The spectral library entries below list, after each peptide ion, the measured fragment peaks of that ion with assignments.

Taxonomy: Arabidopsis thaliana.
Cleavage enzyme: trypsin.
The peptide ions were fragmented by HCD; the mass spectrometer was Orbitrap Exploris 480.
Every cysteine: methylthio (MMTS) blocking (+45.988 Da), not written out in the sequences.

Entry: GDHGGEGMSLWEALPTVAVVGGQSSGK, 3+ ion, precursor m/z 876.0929
120.0813	4	?
129.1027	8	y1-H2O
130.0655	17	?
136.0760	7	?
147.1135	4	y1
159.0922	56	Imm-W
171.1129	8	internal VA
181.0978	11	internal PT-H2O
187.0873	4	?
199.1084	10	internal PT
204.1348	3	y2
227.2901	12	?
227.3058	5	?
270.1830	3	internal VAV
280.1660	7	internal PTV-H2O
291.1680	5	y3
298.1771	9	internal PTV
299.1039	5	?
316.1303	10	internal WE
369.2149	15	internal PTVA
378.1994	7	y4
387.1678	10	internal WEA
440.2880	4	?
450.2717	3	?
462.1878	3	b10-H2O++
468.2831	8	internal PTVAV
549.3418	3	?
550.2358	4	?
553.2036	4	b6
563.2803	15	y6
564.2341	14	b11++
567.3543	4	internal PTVAVV
593.8271	10	y13++
610.2263	4	b7
619.7498	3	b12-H2O++
620.2421	3	?
620.3021	48	y7
628.7554	13	b12++
655.2708	5	b13-H2O++
664.2751	10	b13++
719.3706	41	y8
741.2633	9	b8
810.2923	5	b9-H2O
818.4390	26	y9
828.2946	10	b9
889.4767	36	y10
913.3849	3	a10
923.3732	16	b10-H2O
941.3801	33	b10
988.5436	12	y11
1089.5876	7	y12
1125.4661	3	?
1127.4542	15	b11
1141.4670	5	?
1168.6356	6	y13-H2O
1169.6349	6	y13-H2O isotope
1186.6455	100	y13
1256.5020	8	b12
1309.5490	4	?
1327.5414	32	b13
1370.7731	3	y15
1413.6445	3	?
1422.6274	3	b14-H2O
1440.6244	31	b14
Estimated probability: 99%

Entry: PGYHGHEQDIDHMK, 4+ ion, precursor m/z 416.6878
120.0811	44	?
127.0869	17	a2
129.0666	14	?
129.1026	66	y1-H2O
130.0865	58	y1-NH3
136.0761	62	Imm-Y
147.1131	79	y1
155.0818	42	b2
166.0615	16	?
175.1194	14	?
193.0979	43	?
193.1088	15	?
195.0884	32	internal HG
197.1296	13	?
201.1243	19	?
208.1104	25	y3++
214.1089	43	?
225.0992	21	internal DH-CO
227.2871	19	?
227.3031	24	?
228.1066	17	b4++
235.0941	14	?
241.6461	16	?
244.1664	17	?
251.1516	13	?
253.0939	52	internal DH
265.7902	21	?
269.1077	31	internal HM
278.1542	46	y2
285.1624	16	?
302.8011	15	b8+++
311.1483	36	?
325.1464	24	b6++
340.1412	16	?
341.1419	35	b9+++
359.6608	20	?
359.6902	19	?
366.1784	14	internal IDH
375.6705	13	?
384.1357	22	internal DHM
389.6679	27	b7++
398.1814	15	?
435.1977	13	y7-NH3++
453.6980	37	b8++
455.2042	13	b4
462.6847	16	?
502.7014	23	b9-NH3++
511.2109	100	b9++
512.2294	22	b5
517.2269	20	?
521.2317	13	?
524.2379	18	?
530.2396	72	y4
552.2314	15	?
567.2172	19	?
569.3165	35	?
581.3115	19	?
625.2661	19	b11++
643.3251	15	y5
649.2852	25	b6
673.8030	17	y11++
718.3141	27	?
758.3521	18	y6
1152.4827	13	?
Estimated probability: 99%

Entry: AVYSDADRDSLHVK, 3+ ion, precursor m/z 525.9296
129.1025	8	y1-H2O
130.0865	4	y1-NH3
136.0760	44	Imm-Y
143.1182	100	a2
147.1131	11	y1
171.1132	24	b2
209.1402	2	internal HV-CO
223.1083	4	internal YS-CO
227.2954	3	?
228.1136	1	?
228.1709	2	y2-H2O
235.1448	3	?
237.1351	4	internal HV
246.1818	17	y2
251.1028	2	internal YS
366.1294	1	internal YSD
383.2407	6	y3
398.1920	2	?
427.7464	3	y7++
455.7066	2	?
485.2234	6	?
499.2212	11	?
520.7786	12	y9++
548.7549	3	?
557.7538	3	?
558.2482	2	?
566.7556	27	?
569.7805	1	y10-NH3++
571.7496	2	?
578.2925	8	y10++
580.7531	33	?
583.3573	3	y5
612.8027	2	y11-H2O++
616.2889	5	?
621.8085	32	y11++
630.2869	10	?
639.2933	3	?
685.8247	1	?
694.3350	8	y12-H2O++
698.3852	1	y6
703.3403	79	y12++
752.8748	4	y13++
773.3449	1	?
795.3745	2	?
823.3241	4	?
823.4315	1	?
832.3809	1	?
854.4850	2	y7
860.3773	6	?
910.3493	3	?
938.4608	2	?
995.4443	7	?
997.4359	4	?
1005.4286	2	?
1023.4391	28	?
1096.5027	1	?
1122.5079	2	?
1132.5023	4	?
1155.5798	1	y10
1160.4984	14	?
1231.5703	2	?
1242.6063	1	y11
1259.5667	3	?
1277.5751	1	?
Estimated probability: 99%